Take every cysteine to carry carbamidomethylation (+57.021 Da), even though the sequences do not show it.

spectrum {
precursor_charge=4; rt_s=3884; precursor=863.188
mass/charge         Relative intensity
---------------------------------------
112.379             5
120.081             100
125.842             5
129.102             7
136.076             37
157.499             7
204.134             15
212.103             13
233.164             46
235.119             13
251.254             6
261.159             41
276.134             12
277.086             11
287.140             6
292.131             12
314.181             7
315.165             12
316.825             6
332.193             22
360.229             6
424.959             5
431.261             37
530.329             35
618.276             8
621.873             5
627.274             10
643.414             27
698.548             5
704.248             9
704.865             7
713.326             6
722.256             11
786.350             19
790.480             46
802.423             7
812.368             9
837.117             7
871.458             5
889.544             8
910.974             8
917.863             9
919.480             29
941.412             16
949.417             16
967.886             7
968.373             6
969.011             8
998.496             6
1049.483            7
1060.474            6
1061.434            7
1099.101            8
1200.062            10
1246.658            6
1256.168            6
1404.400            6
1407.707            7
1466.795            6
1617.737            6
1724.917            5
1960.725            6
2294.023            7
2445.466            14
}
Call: FLFQEM(ox)EPNTFLVPHHLDADYVFLVVQGK, secure, 99%
PTMs: oxidation on M6
Formula: C163H237N37O44S
Calculated mass: 3448.7166 Da
Protein: (rape) hypothetical protein (BnaA01g24560D, A0A078H9R3)
Residues: 99-127
Stretches of unproven order: F1-L2, F3-M6, P8-T10, F11-L12, P14-H15, L17-Y21, G28-K29
Annotation:
204.134	y2
332.193	y3
431.261	y4
530.329	y5
643.414	y6
790.480	y7
889.544	y8
1466.795	y13
802.423	y14++
919.480	y16++
969.011	y17++
1099.101	y19++
837.117	y22+++
261.159	b2
812.368	b6
941.412	b7
129.102	y1-H2O
314.181	y3-H2O
315.165	y3-NH3
910.974	y16-NH3++
1246.658	y22-NH3++
233.164	a2
212.103	int(PN)
235.119	int(PH)
276.134	int(FQ)
277.086	int(EM(ox))
360.229	int(FLV)
120.081	imm F
136.076	imm Y

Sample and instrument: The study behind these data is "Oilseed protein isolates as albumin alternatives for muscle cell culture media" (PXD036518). Alkaline extraction (pH 12.5), acid precipitation (pH 4.5), resolubilization at pH 7.2, 3 kDa ultrafiltration; DTT/IAA, S-trap trypsin digestion; nanoLC C18 100-min gradient, Orbitrap Exploris 480 DDA. Sample details: organism: Brassica napus; material: rapeseed protein isolate; extract: alkaline extraction, acid precipitation, soluble at pH 7.2, ultrafiltration 3 kDa. Digested with trypsin. Instrument: Orbitrap Exploris 480; fragmentation: HCD.